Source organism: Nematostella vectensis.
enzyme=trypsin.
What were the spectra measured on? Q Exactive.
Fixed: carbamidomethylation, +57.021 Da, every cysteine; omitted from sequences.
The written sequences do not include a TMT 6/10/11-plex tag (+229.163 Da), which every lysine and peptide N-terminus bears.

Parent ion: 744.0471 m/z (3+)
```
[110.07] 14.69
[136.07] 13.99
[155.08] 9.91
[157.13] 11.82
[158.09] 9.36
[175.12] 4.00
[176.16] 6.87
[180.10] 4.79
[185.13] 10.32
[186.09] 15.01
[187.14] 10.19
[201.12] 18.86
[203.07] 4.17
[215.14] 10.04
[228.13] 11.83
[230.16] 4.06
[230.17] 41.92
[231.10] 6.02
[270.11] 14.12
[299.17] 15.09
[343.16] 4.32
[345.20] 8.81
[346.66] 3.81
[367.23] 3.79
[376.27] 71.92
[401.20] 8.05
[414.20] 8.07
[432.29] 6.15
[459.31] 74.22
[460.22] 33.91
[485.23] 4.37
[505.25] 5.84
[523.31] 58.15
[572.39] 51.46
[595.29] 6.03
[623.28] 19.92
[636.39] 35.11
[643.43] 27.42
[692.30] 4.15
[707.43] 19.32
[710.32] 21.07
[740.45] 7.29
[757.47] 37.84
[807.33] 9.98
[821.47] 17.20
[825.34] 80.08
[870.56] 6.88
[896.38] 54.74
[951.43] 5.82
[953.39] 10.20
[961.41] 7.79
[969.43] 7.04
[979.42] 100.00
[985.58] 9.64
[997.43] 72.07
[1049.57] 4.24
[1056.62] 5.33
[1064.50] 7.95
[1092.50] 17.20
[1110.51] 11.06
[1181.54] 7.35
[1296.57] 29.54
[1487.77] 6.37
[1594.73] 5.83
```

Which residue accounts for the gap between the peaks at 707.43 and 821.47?
A gap of 114.04 fits asparagine (N), residue mass 114.04.

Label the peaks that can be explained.
376.27: y1, 523.31: y2, 636.39: y3, 707.43: y4, 821.47: y5, 1049.57: y7, 345.20: b1, 460.22: b2, 623.28: b3, 710.32: b4, 825.34: b5, 896.38: b6, 997.43: b7, 1110.51: b8, 1181.54: b9, 1296.57: b10, 1594.73: b13, 459.31: y2-CH4SO, 572.39: y3-CH4SO, 643.43: y4-CH4SO, 757.47: y5-CH4SO, 870.56: y6-CH4SO, 985.58: y7-CH4SO, 1056.62: y8-CH4SO, 692.30: b4-H2O, 807.33: b5-H2O, 979.42: b7-H2O, 1092.50: b8-H2O, 595.29: a3, 969.43: a7, 157.13: LA-CO internal, 158.09: NA-CO internal, 185.13: LA internal, 186.09: NA internal, 187.14: TL-CO internal, 203.07: SD internal, 215.14: TL internal, 228.13: IN internal, 299.17: INA internal, 343.16: DIN internal, 401.20: DATL internal, 414.20: ADIN internal, 136.07: Imm-Y, 230.17: intact tag

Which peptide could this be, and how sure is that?
DDYSDATLADINALM[+15.9949]K (0.99)

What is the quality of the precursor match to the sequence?
The computed m/z is 744.0486; the error is therefore -2.1 ppm.

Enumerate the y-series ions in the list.
y1, y2, y3, y4, y5 and y7.

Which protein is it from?
Alpha actinin (NEMVEDRAFT_v1g206855, A7S4X0), residues 416 to 431 (other genes whose proteins hold it: 1).